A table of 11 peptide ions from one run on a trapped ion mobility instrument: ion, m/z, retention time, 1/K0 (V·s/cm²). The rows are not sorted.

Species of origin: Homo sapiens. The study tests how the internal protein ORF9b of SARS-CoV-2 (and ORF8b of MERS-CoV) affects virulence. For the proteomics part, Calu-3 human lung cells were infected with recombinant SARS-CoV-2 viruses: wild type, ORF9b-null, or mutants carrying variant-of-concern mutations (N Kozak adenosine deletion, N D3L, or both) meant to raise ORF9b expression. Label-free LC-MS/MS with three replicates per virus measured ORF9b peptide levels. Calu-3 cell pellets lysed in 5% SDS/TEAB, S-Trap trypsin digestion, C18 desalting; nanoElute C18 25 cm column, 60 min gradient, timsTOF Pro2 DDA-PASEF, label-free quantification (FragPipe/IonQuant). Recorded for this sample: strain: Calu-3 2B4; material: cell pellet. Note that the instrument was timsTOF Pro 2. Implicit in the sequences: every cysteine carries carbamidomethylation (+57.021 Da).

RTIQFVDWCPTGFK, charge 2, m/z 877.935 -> 1/K0 1.093, RT 40.7 min
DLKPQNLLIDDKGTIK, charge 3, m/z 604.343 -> 1/K0 0.883, RT 34.2 min
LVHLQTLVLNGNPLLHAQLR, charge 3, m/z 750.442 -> 1/K0 1.029, RT 44.1 min
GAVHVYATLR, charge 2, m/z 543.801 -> 1/K0 0.891, RT 19.3 min
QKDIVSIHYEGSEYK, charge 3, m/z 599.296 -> 1/K0 0.883, RT 22.8 min
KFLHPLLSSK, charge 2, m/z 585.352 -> 1/K0 0.892, RT 19.2 min
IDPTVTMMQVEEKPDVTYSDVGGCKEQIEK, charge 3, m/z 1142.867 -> 1/K0 1.189, RT 38.4 min
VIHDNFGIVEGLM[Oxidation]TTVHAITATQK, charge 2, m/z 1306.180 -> 1/K0 1.506, RT 47.0 min
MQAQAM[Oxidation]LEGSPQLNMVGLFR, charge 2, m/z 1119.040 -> 1/K0 1.245, RT 49.0 min
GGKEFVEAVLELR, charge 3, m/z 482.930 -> 1/K0 0.805, RT 43.0 min
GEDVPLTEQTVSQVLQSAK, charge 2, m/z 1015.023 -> 1/K0 1.197, RT 44.9 min